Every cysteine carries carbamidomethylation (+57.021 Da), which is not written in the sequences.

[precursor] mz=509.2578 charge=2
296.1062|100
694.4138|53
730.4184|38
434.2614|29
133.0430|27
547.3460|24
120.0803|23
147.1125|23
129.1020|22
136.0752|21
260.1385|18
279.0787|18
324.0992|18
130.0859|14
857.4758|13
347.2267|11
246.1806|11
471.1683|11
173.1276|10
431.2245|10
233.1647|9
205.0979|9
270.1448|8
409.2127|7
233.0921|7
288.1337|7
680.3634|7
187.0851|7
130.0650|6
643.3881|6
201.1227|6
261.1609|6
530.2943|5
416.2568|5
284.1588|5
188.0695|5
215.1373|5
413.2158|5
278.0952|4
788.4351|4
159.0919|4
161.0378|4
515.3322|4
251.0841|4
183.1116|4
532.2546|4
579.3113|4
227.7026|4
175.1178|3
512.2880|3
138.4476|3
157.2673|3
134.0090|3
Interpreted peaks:
- 147.1125: y1 +K
- 246.1806: y2 +V
- 347.2267: y3 +T
- 434.2614: y4 +S
- 547.3460: y5 +I
- 694.4138: y6 +F
- 857.4758: y7 +Y
- 324.0992: b2 +CY
- 471.1683: b3 +F
- 129.1020: y1-H2O
- 130.0859: y1-NH3
- 416.2568: y4-H2O
- 133.0430: a1
- 296.1062: a2
- 173.1276: int(IS-CO)
- 183.1116: int(IS-H2O)
- 201.1227: int(IS)
- 233.1647: int(FI-CO)
- 261.1609: int(FI)
- 120.0803: immonium F
- 136.0752: immonium Y
Candidates, best first: {"CYFISTVK": "99%"}
Modifications: only the fixed ones | Chemical formula: C47H72N10O13S | Calculated monoisotopic mass: 1016.5001 Da | Precursor mass error: +0.9 ppm | Intensity explained: 66% | Bonds covered: 7 of 7 | Source protein: Early activation antigen CD69 (CD69, Q07108) | Position in protein: 96-103 | Protein's organism: Homo sapiens

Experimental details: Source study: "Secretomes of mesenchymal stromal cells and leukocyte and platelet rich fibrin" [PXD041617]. The sample analysed here came from Homo sapiens. Sample details: material: L-PRF conditioned medium; extract: conditioned medium, 3 kDa ultrafiltration. enzyme=trypsin. Acquisition details: instrument LTQ Orbitrap Elite, fragmentation HCD.